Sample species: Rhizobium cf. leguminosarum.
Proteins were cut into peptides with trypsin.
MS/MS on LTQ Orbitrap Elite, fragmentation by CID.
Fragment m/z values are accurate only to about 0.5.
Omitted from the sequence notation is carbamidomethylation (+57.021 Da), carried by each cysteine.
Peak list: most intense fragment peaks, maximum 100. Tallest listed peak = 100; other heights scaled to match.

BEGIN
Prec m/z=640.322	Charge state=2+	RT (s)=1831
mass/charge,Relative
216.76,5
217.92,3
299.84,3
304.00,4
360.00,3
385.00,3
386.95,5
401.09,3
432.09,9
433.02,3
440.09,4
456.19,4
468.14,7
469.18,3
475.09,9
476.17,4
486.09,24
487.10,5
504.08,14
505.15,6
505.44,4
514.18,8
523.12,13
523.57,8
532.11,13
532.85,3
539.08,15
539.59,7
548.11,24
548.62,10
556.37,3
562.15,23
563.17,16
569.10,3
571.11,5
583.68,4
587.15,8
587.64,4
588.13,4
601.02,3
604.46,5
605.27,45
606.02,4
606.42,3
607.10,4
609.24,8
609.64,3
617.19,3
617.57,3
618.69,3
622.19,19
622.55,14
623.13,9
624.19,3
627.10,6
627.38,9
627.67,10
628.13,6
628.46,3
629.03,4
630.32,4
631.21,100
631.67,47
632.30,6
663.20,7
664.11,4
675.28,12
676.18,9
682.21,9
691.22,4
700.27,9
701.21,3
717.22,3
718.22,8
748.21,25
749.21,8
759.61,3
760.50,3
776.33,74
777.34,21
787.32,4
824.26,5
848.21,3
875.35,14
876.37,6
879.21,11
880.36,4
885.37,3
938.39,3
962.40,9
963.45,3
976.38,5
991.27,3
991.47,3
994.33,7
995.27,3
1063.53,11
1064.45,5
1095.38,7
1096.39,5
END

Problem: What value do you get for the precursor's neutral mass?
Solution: M = (m/z − 1.00728) × 2 = 1278.629 Da.

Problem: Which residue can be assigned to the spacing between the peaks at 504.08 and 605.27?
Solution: Gap: 101.19 | Match: threonine (T) | Residue mass: 101.05

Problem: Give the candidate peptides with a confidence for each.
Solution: TDTSVTLSDAAAK, 0.99

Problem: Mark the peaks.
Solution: {"360.00": "y4", "475.09": "y5", "562.15": "y6", "675.28": "y7", "776.33": "y8", "875.35": "y9", "962.40": "y10", "1063.53": "y11", "532.11": "y11^2+", "504.08": "b5", "605.27": "b6", "718.22": "b7", "991.27": "b10", "486.09": "b5-18", "587.15": "b6-18", "700.27": "b7-18", "787.32": "b8-18", "631.21": "precursor-18^2+", "487.10": "b5-18 isotope", "505.15": "b5 isotope", "701.21": "b7-18 isotope", "777.34": "y8 isotope", "876.37": "y9 isotope", "1064.45": "y11 isotope"}

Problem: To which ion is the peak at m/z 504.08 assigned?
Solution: At m/z 504.08: b5, corresponding to the first 5 residues (TDTSV), charge 1+.

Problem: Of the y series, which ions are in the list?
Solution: y4, y5, y6, y7, y8, y9, y10 and y11.

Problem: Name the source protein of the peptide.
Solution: Heme biosynthesis protein HemY (erpA, A0A179B978, Rhizobium leguminosarum), residues 2 to 14; the same sequence is also encoded elsewhere (other genes: 4).